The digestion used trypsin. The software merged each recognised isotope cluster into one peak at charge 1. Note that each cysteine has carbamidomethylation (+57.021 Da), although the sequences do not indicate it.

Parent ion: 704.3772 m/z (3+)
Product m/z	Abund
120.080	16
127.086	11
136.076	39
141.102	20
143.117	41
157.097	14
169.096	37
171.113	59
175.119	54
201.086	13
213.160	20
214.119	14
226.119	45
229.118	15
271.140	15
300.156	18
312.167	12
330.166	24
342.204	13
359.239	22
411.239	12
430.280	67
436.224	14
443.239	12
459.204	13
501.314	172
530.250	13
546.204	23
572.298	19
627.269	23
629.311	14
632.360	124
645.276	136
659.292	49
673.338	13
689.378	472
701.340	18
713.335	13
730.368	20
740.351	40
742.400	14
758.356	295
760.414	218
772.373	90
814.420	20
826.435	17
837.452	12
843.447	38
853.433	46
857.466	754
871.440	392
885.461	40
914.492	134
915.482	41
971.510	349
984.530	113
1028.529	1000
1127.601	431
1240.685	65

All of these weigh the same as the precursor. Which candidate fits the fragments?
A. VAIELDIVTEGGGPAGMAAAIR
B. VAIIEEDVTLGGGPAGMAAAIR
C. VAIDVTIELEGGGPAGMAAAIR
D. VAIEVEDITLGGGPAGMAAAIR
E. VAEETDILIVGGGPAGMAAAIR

Choice E, VAEETDILIVGGGPAGMAAAIR.

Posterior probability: 99%
Fragment assignments:
141.10 int(PA-CO)
143.12 a2
157.10 int(VG)
169.10 int(PA)
171.11 b2
175.12 y1
201.09 int(AE)
213.16 int(IV)
214.12 int(VGG)
226.12 int(GPA)
229.12 int(DI)
271.14 int(VGGG)
300.16 b3
330.17 int(TDI)
342.20 int(DIL)
359.24 y3
430.28 y4
501.31 y5
530.25 b5
627.27 b6-H2O
632.36 y6
645.28 b6
689.38 y7
740.35 b7-H2O
758.36 b7
760.41 y8
843.45 a8
853.43 b8-H2O
857.47 y9
871.44 b8
914.49 y10
971.51 y11
984.53 b9
1028.53 y12
1127.60 y13
1240.69 y14